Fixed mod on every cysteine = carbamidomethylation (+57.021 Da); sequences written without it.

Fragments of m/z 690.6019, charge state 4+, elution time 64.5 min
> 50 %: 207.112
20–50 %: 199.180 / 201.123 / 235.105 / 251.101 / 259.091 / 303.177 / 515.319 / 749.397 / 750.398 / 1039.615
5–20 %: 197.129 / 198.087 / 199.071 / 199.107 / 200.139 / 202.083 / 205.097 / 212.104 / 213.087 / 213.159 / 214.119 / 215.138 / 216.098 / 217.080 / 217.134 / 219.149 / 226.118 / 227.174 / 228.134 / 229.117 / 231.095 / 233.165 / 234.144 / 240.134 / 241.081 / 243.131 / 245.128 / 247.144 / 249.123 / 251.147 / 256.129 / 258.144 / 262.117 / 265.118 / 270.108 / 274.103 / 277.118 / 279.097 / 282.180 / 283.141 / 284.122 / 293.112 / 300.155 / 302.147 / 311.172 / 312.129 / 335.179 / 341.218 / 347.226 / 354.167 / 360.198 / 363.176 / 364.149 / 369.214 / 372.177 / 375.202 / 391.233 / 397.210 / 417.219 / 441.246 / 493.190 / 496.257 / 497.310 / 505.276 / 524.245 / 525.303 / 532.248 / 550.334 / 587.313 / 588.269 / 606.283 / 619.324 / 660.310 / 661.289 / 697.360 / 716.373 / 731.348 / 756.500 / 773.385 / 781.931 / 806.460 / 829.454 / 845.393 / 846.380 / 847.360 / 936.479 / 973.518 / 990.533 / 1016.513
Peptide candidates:
1) SFEELIADYESGELHPADLKPALSK 90%
Formula: C124H191N29O42
Theoretical neutral mass: 2758.3701 Da
Observed mass: 2758.378 Da
What each peak is: {"y_4-NH3^2+": 201.123, "a_2": 207.112, "y_2": 234.144, "b_2": 235.105, "internal ESG": 274.103, "internal PAL": 282.180, "internal PAD": 284.122, "internal IAD": 300.155, "y_3": 347.226, "internal EEL-H2O": 354.167, "b_3": 364.149, "internal PALS": 369.214, "internal EEL": 372.177, "internal PADL": 397.210, "b_4": 493.190, "y_5-H2O": 497.310, "y_5": 515.319, "internal PADLK": 525.303, "b_5-H2O": 588.269, "b_5": 606.283, "y_7": 756.500, "y_15^2+": 781.931, "y_10": 1039.615}

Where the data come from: Proteolysis was carried out with trypsin. MS/MS fragmentation: HCD.